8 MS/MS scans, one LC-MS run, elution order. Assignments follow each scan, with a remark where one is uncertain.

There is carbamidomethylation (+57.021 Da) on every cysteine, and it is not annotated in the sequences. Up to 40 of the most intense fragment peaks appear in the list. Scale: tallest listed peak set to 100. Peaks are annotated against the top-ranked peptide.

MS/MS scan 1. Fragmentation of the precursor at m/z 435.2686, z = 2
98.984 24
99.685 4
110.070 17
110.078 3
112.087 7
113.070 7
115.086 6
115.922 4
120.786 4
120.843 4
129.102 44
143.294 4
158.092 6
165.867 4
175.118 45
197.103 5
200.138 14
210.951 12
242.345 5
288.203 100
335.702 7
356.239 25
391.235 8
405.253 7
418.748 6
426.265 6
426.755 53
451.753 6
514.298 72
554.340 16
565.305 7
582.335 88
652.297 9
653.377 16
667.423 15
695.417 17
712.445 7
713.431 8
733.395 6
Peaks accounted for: y1 175.118; y2 288.203; y4 514.298; y5^2 335.702; b2 200.138; b3 356.239; b5 582.335; b6 695.417; y1-NH3 158.092; y5-NH3 653.377; y6-NH3^2 391.235; b5-NH3 565.305; a5 554.340; a6 667.423; precursor-H2O^2 426.265; precursor-NH3^2 426.755; immonium R-NH3 112.087
Sequences that fit: {"AKRPELR": "85%"}

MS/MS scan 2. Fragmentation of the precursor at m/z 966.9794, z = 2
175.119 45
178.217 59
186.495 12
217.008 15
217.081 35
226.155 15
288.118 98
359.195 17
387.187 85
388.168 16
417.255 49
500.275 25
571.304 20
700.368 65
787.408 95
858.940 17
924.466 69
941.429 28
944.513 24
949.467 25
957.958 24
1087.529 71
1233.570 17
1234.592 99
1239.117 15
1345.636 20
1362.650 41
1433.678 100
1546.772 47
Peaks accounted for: y1 175.119; y3 417.255; y6 700.368; y7 787.408; y8 924.466; y9 1087.529; y10 1234.592; y11 1362.650; y12 1433.678; y13 1546.772; y15^2 858.940; b2 217.081; b3 288.118; b4 387.187; b5 500.275; b6 571.304; b11 1233.570; y11-NH3 1345.636; precursor-H2O^2 957.958
Sequences that fit: {"SEAVIAQFYHSPADNKR": "99%"}

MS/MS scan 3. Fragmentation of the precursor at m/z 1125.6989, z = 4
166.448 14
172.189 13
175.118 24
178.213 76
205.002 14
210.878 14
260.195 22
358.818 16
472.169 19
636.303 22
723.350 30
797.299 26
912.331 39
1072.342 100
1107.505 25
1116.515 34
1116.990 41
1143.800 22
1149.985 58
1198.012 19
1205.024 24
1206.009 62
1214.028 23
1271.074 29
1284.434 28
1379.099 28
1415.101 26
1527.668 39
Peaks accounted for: y2 260.195; y5 636.303; y20^2 1149.985; y21^2 1214.028; y24^2 1379.099; b6 797.299; b7 912.331; b8 1072.342; b10 1284.434; y21-H2O^2 1205.024; y27-H2O^2 1527.668; internal PDGSD 472.169
Sequences that fit: {"HCNQEQDCPDGSDEAGCLQGLNECLHNNGGCSHICTDLK": "60%"}

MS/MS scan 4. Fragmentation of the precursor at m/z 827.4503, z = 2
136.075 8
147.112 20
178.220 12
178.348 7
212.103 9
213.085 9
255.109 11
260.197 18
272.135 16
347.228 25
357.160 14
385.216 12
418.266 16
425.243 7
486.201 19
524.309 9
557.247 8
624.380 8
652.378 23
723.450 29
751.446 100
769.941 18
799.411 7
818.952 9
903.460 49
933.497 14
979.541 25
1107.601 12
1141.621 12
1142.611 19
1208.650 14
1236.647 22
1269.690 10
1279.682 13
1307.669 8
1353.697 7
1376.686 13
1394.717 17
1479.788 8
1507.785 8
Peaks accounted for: -
Sequences that fit: unknown

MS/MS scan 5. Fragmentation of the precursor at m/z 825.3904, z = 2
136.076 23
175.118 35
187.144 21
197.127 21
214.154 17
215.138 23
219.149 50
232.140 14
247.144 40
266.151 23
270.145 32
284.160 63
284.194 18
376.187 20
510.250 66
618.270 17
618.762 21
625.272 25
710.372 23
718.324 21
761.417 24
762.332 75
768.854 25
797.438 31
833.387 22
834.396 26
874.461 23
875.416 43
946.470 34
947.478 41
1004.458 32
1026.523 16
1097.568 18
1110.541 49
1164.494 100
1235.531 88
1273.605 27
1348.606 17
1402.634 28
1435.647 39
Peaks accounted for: y1 175.118; y4 510.250; y5 625.272; y6 762.332; y7 875.416; y8 1004.458; y9 1164.494; y10 1235.531; y10^2 618.270; y11 1348.606; y12 1435.647; y12^2 718.324; y13^2 768.854; b2 215.138; b2-H2O 197.127; b3-H2O 284.160; a2 187.144
Sequences that fit: {"ITSLACEIHDGMFR": "99%"}

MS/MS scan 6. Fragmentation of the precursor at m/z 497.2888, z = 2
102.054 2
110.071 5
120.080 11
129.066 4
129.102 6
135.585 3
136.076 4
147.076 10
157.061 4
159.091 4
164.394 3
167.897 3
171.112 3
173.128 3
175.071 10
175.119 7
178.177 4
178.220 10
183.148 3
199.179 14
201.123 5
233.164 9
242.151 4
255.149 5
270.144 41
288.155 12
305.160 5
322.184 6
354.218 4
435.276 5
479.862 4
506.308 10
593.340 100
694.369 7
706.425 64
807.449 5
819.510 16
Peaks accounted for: y1 175.119; y2 322.184; y3 435.276; y4 506.308; y5 593.340; y6 706.425; y7 819.510; b2 175.071; b3 288.155; y2-NH3 305.160; b2-H2O 157.061; b3-H2O 270.144; a2 147.076; internal SL-CO 173.128; internal SL 201.123; immonium F 120.080
Sequences that fit: {"SSLISALFR": "99%"}

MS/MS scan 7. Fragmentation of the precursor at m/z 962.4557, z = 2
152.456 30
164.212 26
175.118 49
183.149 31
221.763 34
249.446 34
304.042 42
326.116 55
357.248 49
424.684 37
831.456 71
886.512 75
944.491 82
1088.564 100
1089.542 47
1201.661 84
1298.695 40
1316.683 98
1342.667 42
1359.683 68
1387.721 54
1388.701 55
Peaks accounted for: y1 175.118; y7 886.512; y9 1088.564; y10 1201.661; y11 1316.683; y12 1387.721
Sequences that fit: {"GNSDYADLSDGWLEIIR": "90%"}

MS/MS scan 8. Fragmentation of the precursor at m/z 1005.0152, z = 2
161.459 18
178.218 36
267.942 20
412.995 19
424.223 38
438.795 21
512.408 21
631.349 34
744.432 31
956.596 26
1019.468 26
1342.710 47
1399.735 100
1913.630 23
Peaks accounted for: y6 631.349; y7 744.432; y9 956.596; y12 1342.710; y13 1399.735; b5 424.223
Sequences that fit: {"(-17.03)-QLAAGWGPCEVLLSNALAR": "90%"}

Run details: Organism(s): Homo sapiens. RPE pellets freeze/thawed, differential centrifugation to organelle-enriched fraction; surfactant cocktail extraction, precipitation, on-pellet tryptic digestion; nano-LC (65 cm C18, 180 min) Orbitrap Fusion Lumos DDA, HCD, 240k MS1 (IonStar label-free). Recorded for this sample: material: retinal pigment epithelium, organelle-enriched fraction; clinical group: early AMD (Minnesota Grading System stage 2). The digesting enzyme was trypsin. Mass spectrometer: Orbitrap Fusion Lumos.